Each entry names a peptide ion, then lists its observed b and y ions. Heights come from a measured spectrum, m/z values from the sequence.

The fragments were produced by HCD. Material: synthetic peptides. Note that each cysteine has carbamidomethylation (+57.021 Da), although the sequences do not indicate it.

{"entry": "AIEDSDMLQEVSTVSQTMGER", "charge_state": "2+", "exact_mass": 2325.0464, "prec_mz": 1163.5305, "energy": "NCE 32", "mz": [1095.5099, 808.3618, 1323.6208, 1451.6794, 1194.5784, 1008.4778, 1564.7635, 762.2974, 907.4302, 593.2712, 631.2570, 361.1830, 185.1284, 175.1190, 875.3815, 1695.8041, 492.2235, 721.3298, 429.1980, 314.1711, 1132.4827, 1003.4401, 304.1616], "abundance": [100, 98, 67, 61, 61, 31, 30, 27, 23, 22, 21, 19, 19, 14, 11, 9, 8, 8, 8, 8, 7, 6, 5], "annotation": ["y10", "y7", "y12", "y13", "y11", "y9", "y14", "b7", "y8", "y5", "b6", "y3", "b2", "y1", "b8", "y15", "y4", "y6", "b4", "b3", "b10", "b9", "y2"]}

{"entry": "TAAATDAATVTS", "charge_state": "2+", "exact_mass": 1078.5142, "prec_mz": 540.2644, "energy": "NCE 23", "mz": [207.0975, 173.0921, 244.1292, 774.3629, 106.0499, 673.3151, 315.1663, 873.4312, 602.2780, 416.2140, 306.1660, 407.2137, 907.4367, 836.3996, 478.2508, 765.3625], "abundance": [100, 34, 18, 15, 14, 10, 10, 10, 7, 6, 6, 6, 4, 4, 4, 4], "annotation": ["y2", "b2", "b3", "b9", "y1", "b8", "b4", "b10", "b7", "b5", "y3", "y4", "y10", "y9", "y5", "y8"]}

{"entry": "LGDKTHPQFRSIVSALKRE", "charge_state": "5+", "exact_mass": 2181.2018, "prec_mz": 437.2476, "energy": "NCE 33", "mz": [765.9412, 432.2565, 703.4097, 510.9632, 545.3406, 717.4148, 556.6495, 653.3855, 616.3777, 352.2085, 148.0604, 590.3321, 634.3307, 304.1616, 273.1739, 423.2229, 633.0304, 802.4781, 171.1128, 308.6925, 414.2347, 584.3248, 652.3413, 478.6123, 401.7427, 740.4070, 690.8727, 435.9261, 834.4706, 493.9404, 460.9176, 286.1397, 216.6319, 258.1448, 235.1414], "abundance": [100, 71, 66, 65, 57, 33, 32, 29, 29, 22, 22, 20, 20, 17, 17, 13, 11, 11, 9, 8, 7, 6, 6, 5, 4, 4, 4, 3, 3, 3, 3, 3, 2, 2, 2], "annotation": ["y13(2+)", "y3", "y6", "y13(3+)", "y4", "y12(2+)", "y14(3+)", "y11(2+)", "y5", "y6(2+)", "y1", "y15(3+)", "b11(2+)", "y2", "y4(2+)", "b11(3+)", "y16(3+)", "y7", "b2", "y5(2+)", "b4", "b16(3+)", "b6", "y12(3+)", "y7(2+)", "b13(2+)", "b12(2+)", "y11(3+)", "y14(2+)", "b13(3+)", "b12(3+)", "b3", "y3(2+)", "b5(2+)", "y6(3+)"]}

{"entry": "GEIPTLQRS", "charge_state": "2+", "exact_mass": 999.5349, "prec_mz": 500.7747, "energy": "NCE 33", "mz": [701.3940, 604.3413, 351.2007, 187.0713, 503.2936, 390.2096, 814.4781, 262.1510, 300.1554, 407.7427, 302.6743, 498.2558], "abundance": [100, 35, 28, 23, 20, 7, 4, 2, 2, 1, 1, 1], "annotation": ["y6", "y5", "y6(2+)", "b2", "y4", "y3", "y7", "y2", "b3", "y7(2+)", "y5(2+)", "b5"]}

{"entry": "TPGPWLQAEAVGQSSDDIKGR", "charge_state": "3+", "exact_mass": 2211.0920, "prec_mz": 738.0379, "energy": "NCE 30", "mz": [1062.5175, 877.4374, 1051.5208, 531.7623, 790.4053, 980.4836, 439.2223, 1007.5031, 851.4410, 581.2966, 780.4039, 703.3734, 473.3195, 1005.4960, 232.1404, 360.2354, 780.8843, 837.4263, 588.3464, 1150.5891, 716.8550, 652.3453, 1161.5858, 199.1077, 395.7063, 616.8151, 503.2516, 681.3364, 930.4659, 1232.6229, 978.9923, 294.6768, 175.1190, 256.1292, 539.2612, 1207.6106, 237.1634, 1019.4974, 352.1903, 1335.6692, 1432.7026, 353.1819], "abundance": [100, 86, 64, 63, 46, 41, 27, 26, 26, 24, 24, 24, 23, 23, 23, 20, 20, 19, 19, 17, 17, 16, 14, 13, 13, 12, 10, 10, 8, 8, 8, 6, 6, 6, 6, 6, 6, 4, 4, 3, 3, 2], "annotation": ["y10", "y8", "b10", "y10(2+)", "y7", "b9", "y8(2+)", "y19(2+)", "b8", "y11(2+)", "b7", "y6", "y4", "y9", "y2", "y3", "y15(2+)", "y16(2+)", "y5", "b11", "y14(2+)", "b6", "y11", "b2", "y7(2+)", "y12(2+)", "y9(2+)", "y13(2+)", "y17(2+)", "y12", "y18(2+)", "y5(2+)", "y1", "b3", "b5", "b12", "y4(2+)", "b20(2+)", "y6(2+)", "b13", "y14", "b4"]}

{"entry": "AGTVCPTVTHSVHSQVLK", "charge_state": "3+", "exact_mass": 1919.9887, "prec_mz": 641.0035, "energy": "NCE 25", "mz": [796.9143, 716.8990, 846.4485, 230.1135, 925.4831, 329.1819, 147.1128, 668.3726, 896.9724, 489.2126, 711.4148, 129.0659], "abundance": [100, 96, 22, 9, 7, 5, 4, 3, 2, 2, 2, 2], "annotation": ["y14(2+)", "y13(2+)", "y15(2+)", "b3", "y17(2+)", "b4", "y1", "y12(2+)", "y16(2+)", "b5", "y6", "b2"]}

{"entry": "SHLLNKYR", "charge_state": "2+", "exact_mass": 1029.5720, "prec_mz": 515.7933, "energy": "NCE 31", "mz": [225.0982, 806.4883, 693.4042, 338.1823, 472.2773, 580.3202, 175.1190, 466.2773, 451.2664, 403.7478, 565.3093, 856.4676], "abundance": [100, 90, 60, 48, 27, 24, 15, 5, 4, 3, 2, 1], "annotation": ["b2", "y6", "y5", "y2", "y7(2+)", "y4", "y1", "y3", "b4", "y6(2+)", "b5", "b7"]}

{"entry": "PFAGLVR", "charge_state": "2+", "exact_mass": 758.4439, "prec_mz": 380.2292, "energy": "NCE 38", "mz": [515.3300, 662.3984, 175.1190, 444.2929, 245.1284, 274.1874, 387.2714, 258.1686, 373.1870, 316.1656], "abundance": [100, 90, 58, 29, 15, 6, 3, 3, 2, 2], "annotation": ["y5", "y6", "y1", "y4", "b2", "y2", "y3", "y5(2+)", "b4", "b3"]}

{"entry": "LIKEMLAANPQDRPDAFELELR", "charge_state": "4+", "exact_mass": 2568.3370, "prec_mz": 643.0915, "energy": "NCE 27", "mz": [793.4021, 529.2705, 850.4235, 799.4746, 870.5117, 744.8757, 728.4375, 885.9421, 680.8464, 288.2030, 400.2409, 227.1754, 659.3723, 567.2848, 530.3297, 615.3535, 984.5547, 781.7302, 623.3329, 921.4607, 417.2456, 492.7810, 435.7595, 364.7224, 882.4591, 175.1190, 403.7240, 265.6685, 806.4407, 819.4249, 1020.5146, 637.6646, 955.9933, 846.9406, 355.2704, 761.3877, 1089.5575, 308.1804, 605.3367, 541.3074, 330.1898], "abundance": [100, 70, 16, 14, 12, 11, 8, 8, 7, 7, 6, 6, 6, 6, 5, 5, 5, 4, 4, 4, 3, 3, 3, 3, 2, 2, 2, 1, 1, 1, 1, 1, 1, 1, 1, 1, 1, 1, 1, 1, 1], "annotation": ["y13(2+)", "y13(3+)", "y14(2+)", "b7", "b8", "y12(2+)", "b6", "y15(2+)", "y11(2+)", "y2", "b7(2+)", "b2", "y5", "y14(3+)", "y4", "b5", "b9", "y20(3+)", "y10(2+)", "y16(2+)", "y3", "b9(2+)", "b8(2+)", "b6(2+)", "b16(2+)", "y1", "y6(2+)", "y4(2+)", "y6", "y21(3+)", "b18(2+)", "b17(3+)", "b17(2+)", "b15(2+)", "b3", "b20(3+)", "y9", "b5(2+)", "b11(2+)", "b10(2+)", "y5(2+)"]}

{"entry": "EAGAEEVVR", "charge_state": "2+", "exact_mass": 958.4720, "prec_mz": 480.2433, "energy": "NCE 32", "mz": [631.3409, 759.3995, 502.2984, 373.2558, 175.1190, 274.1874, 201.0870, 702.3781, 258.1085, 830.4366, 351.6927, 329.1456, 316.1741, 380.2034, 415.7220], "abundance": [100, 91, 85, 41, 35, 30, 20, 17, 13, 9, 3, 2, 2, 1, 1], "annotation": ["y5", "y7", "y4", "y3", "y1", "y2", "b2", "y6", "b3", "y8", "y6(2+)", "b4", "y5(2+)", "y7(2+)", "y8(2+)"]}

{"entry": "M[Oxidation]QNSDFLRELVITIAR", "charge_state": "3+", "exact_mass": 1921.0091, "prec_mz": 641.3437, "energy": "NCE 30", "mz": [823.9648, 766.9434, 573.3719, 665.9139, 460.2878, 887.9941, 723.4274, 276.1013, 672.4403, 569.2533, 535.8376, 592.3797, 175.1190, 625.7953, 390.1442, 359.2401], "abundance": [100, 33, 27, 22, 21, 20, 17, 16, 15, 9, 7, 7, 7, 3, 3, 2], "annotation": ["y14(2+)", "y13(2+)", "y5", "y11(2+)", "y4", "y15(2+)", "y12(2+)", "b2", "y6", "b9(2+)", "y9(2+)", "y10(2+)", "y1", "b10(2+)", "b3", "y3"]}

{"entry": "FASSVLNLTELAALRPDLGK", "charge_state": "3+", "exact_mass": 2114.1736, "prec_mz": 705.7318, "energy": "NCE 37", "mz": [940.5574, 219.1128, 1283.7318, 1053.6415, 869.5203, 1182.6841, 317.2183, 529.2980, 685.3992, 812.4750, 798.4832, 204.1343, 1396.8158, 1510.8588, 642.3695, 147.1128, 306.1448, 755.9330, 159.1128, 698.9116, 527.3244, 591.8457, 949.0413, 393.1768], "abundance": [100, 97, 81, 70, 58, 56, 37, 37, 28, 27, 26, 25, 23, 21, 20, 20, 19, 16, 15, 11, 8, 6, 6, 5], "annotation": ["y9", "b2", "y12", "y10", "y8", "y11", "y3", "y5", "y6", "y15(2+)", "y7", "y2", "y13", "y14", "y12(2+)", "y1", "b3", "y14(2+)", "y3(2+)", "y13(2+)", "y10(2+)", "y11(2+)", "y18(2+)", "b4"]}